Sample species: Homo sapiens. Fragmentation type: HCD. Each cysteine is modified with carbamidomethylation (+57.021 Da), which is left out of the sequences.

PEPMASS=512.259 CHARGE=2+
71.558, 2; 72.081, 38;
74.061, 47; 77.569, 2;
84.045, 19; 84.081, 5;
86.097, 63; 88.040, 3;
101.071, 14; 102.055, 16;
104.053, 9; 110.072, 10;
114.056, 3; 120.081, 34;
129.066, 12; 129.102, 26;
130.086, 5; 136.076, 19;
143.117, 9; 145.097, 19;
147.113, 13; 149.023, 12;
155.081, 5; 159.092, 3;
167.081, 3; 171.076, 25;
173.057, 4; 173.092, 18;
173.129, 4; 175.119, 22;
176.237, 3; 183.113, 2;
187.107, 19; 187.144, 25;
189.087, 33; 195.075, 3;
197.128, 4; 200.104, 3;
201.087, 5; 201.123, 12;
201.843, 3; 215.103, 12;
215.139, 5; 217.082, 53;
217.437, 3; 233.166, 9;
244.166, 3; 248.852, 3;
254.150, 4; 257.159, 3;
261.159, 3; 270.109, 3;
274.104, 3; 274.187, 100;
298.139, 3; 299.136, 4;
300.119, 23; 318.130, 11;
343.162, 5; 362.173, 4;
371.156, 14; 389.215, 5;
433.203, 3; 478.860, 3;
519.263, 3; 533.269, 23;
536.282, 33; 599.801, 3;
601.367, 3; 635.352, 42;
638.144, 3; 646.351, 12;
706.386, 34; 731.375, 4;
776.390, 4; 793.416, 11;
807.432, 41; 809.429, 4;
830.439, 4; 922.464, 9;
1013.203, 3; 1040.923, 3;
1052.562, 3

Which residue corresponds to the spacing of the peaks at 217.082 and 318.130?
Between the peaks lies a gap of 101.048, matching threonine (T), for which the residue mass is 101.048.

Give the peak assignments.
imm V: 72.081
a1: 74.061
imm D: 88.040
imm F: 120.081
int TA-CO: 145.097
int TA-H2O: 155.081
int TA: 173.092
y1: 175.119
int DV-CO: 187.107
a2: 189.087
int DV: 215.103
b2: 217.082
y2-NH3: 257.159
y2: 274.187
b3-H2O: 300.119
b3: 318.130
int VFD: 362.173
b4-H2O: 371.156
y3: 389.215
y4: 536.282
y5: 635.352
y6: 706.386
y7: 807.432
y8: 922.464

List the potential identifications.
TDTAVFDVR - near certain, 99%

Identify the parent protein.
Multivesicular body subunit 12A (MVB12A, Q96EY5), residues 115 to 123.